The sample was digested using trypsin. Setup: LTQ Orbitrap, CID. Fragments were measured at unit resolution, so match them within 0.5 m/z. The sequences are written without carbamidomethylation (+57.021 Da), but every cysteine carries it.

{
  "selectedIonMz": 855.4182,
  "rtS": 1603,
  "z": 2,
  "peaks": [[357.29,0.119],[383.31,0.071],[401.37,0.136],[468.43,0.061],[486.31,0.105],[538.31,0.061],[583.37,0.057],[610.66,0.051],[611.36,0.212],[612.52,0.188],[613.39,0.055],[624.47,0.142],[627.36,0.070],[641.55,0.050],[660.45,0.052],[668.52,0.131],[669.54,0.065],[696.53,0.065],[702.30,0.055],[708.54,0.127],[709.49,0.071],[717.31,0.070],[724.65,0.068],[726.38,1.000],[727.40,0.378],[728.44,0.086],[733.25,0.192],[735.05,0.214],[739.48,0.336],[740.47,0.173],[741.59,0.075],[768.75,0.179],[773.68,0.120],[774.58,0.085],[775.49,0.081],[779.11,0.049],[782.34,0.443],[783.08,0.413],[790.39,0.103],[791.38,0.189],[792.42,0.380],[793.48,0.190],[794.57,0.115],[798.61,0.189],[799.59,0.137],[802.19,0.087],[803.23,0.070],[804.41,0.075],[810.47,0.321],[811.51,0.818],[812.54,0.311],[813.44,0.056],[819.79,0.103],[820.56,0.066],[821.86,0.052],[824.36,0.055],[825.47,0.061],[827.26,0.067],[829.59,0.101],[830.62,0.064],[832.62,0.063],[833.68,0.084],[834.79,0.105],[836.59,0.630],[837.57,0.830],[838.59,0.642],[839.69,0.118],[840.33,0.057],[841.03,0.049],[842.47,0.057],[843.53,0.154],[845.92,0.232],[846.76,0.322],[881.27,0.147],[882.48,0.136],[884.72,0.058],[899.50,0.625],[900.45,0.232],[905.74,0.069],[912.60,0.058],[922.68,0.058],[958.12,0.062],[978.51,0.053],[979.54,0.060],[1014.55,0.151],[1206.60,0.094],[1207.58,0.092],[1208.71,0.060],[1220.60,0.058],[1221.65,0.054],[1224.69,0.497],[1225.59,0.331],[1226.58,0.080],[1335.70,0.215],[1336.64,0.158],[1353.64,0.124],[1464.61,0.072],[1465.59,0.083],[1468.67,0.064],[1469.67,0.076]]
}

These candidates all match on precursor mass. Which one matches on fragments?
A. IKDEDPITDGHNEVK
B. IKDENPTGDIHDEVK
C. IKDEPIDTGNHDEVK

The answer is C, IKDEPIDTGNHDEVK. Series b and y, matched ions: 18 for A, 18 for B and 23 for C.

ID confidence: 99%
Annotation:
357.29,b3
468.43,b4-H2O
486.31,b4
583.37,b5
627.36,y5
696.53,b6
735.05,y13++
811.51,b7
812.54,b7 isotope
846.76,precursor-H2O++
899.50,y8
900.45,y8 isotope
912.60,b8
1014.55,y9
1220.60,b11
1221.65,b11 isotope
1224.69,y11
1225.59,y11 isotope
1335.70,b12
1353.64,y12
1464.61,b13
1468.67,y13